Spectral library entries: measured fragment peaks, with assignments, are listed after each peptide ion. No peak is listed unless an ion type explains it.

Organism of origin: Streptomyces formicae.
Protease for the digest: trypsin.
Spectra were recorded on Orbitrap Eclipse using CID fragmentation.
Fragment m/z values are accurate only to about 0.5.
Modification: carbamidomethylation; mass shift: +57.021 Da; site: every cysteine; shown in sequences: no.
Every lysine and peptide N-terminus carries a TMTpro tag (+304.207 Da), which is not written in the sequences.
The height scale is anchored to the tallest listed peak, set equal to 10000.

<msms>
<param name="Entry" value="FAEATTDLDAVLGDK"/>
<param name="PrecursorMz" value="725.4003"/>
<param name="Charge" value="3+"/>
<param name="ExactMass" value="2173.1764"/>
<mz>451.3 452.3 520.8 548.3 566.4 577.3 605.4 623.4 624.3 634.8 652.4 661.3 670.5 675.9 711.0 736.5 776.4 805.0 818.5 824.4 925.5 1040.5 1153.6 1339.7</mz>
<intensity>1542 476 471 240 2361 1072 573 6494 960 1276 337 398 10000 754 510 1958 5034 1860 238 406 195 311 162 213</intensity>
<label>"y1" "b1" "b7^2" "y2-H2O" "y2" "b8^2" "y3-H2O" "y3" "y3 13C" "b9^2" "b3" "b10-H2O^2" "b10^2" "y10^2" "b11-H2O^2" "y4" "b12^2" "b13^2" "y5-NH3" "b5" "b6" "b7" "b8" "b10"</label>
</msms>
Match confidence: 0.99

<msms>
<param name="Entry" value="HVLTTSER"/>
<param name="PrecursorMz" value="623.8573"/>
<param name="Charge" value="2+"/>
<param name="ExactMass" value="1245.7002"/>
<mz>414.3 442.3 541.3 593.4 615.0 654.5 706.4 805.5 1054.6 1072.6 1073.5</mz>
<intensity>713 2531 2435 1626 10000 1626 2046 3336 1054 2773 544</intensity>
<label>"a1" "b1" "b2" "y5" "precursor-H2O^2" "b3" "y6" "y7" "b7-H2O" "b7" "b7 13C"</label>
</msms>
Match confidence: 0.99

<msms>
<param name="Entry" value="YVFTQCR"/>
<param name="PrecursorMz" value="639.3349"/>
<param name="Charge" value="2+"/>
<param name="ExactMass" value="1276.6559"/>
<mz>318.1 468.3 547.3 564.3 567.4 630.4 714.5 810.4 815.5 925.5 943.5 1103.5</mz>
<intensity>1674 6111 1540 1851 4548 10000 3360 5357 2409 1140 3191 1631</intensity>
<label>"y2-NH3" "b1" "y4-NH3" "y4" "b2" "precursor-H2O^2" "b3" "y6" "b4" "b5-H2O" "b5" "b6"</label>
</msms>
Match confidence: 0.99

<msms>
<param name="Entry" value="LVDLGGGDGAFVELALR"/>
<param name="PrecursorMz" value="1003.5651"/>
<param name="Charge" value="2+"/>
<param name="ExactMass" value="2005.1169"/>
<mz>390.4 418.3 419.3 472.3 517.4 601.4 632.4 633.4 745.5 802.5 847.5 859.5 975.6 976.5 1031.6 1147.6 1159.6 1204.7 1261.7 1262.6 1306.7 1374.8 1375.8 1405.8 1489.8 1490.8 1534.9 1588.8 1589.8 1831.9 1832.9</mz>
<intensity>1094 4339 743 637 1735 624 6904 607 1852 1307 673 993 9185 1433 5685 1020 964 1870 4679 925 1008 10000 2303 882 4848 1038 1204 9098 1624 817 624</intensity>
<label>"a1" "b1" "b1 13C" "y4" "b2" "y5" "b3" "b3 13C" "b4" "b5" "y7" "b6" "y9" "y9 13C" "b8" "y11" "b10" "y12" "y13" "y13 13C" "b11" "y14" "y14 13C" "b12" "y15" "y15 13C" "b13" "y16" "y16 13C" "b16" "b16 13C"</label>
</msms>
Match confidence: 0.99

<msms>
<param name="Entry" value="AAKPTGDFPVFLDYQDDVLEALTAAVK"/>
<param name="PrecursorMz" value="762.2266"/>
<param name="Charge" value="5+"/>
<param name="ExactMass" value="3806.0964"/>
<mz>440.3 451.3 452.3 550.4 551.4 621.5 698.9 793.5 797.1 839.0 870.5 927.1 978.5 984.5 1034.6 1057.2</mz>
<intensity>1769 10000 1552 6455 1143 3408 6719 2415 5381 937 2883 1389 1160 2632 882 1421</intensity>
<label>"b3^2" "y1" "y1 13C" "y2" "y2 13C" "y3" "b8^2" "y5" "b10^2" "y13^2" "b11^2" "b12^2" "y15^2" "b13^2" "y16^2" "b14-H2O^2"</label>
</msms>
Match confidence: 0.99